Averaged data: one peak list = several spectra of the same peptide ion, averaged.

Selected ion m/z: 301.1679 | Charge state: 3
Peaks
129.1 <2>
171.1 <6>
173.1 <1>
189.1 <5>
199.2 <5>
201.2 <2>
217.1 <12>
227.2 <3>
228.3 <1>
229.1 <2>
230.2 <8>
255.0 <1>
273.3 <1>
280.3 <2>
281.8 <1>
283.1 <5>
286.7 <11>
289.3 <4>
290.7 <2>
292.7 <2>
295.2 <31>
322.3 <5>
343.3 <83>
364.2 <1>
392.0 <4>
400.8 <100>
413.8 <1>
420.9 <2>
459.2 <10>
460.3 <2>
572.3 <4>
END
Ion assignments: 322.3 = y2 | 459.2 = y3 | 230.2 = y3 2+ | 572.3 = y4 | 286.7 = y4 2+ | 343.3 = y5 2+ | 400.8 = y6 2+ | 217.1 = b2 | 290.7 = b5 2+ | 199.2 = b2-H2O | 189.1 = a2 | 295.2 = p-H2O 3+ | 460.3 = y3 isotope
Best match: TDILHFR - very strong
PTMs: none
Calculated monoisotopic mass: 900.4818 Da
Protein: Uncharacterized GTP-binding protein C428.15 (SPBC428.15, O94362)
Taxon: Schizosaccharomyces pombe

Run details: The sample was taken from Schizosaccharomyces pombe. These are CID spectra. Fragment tolerance: 0.5 m/z.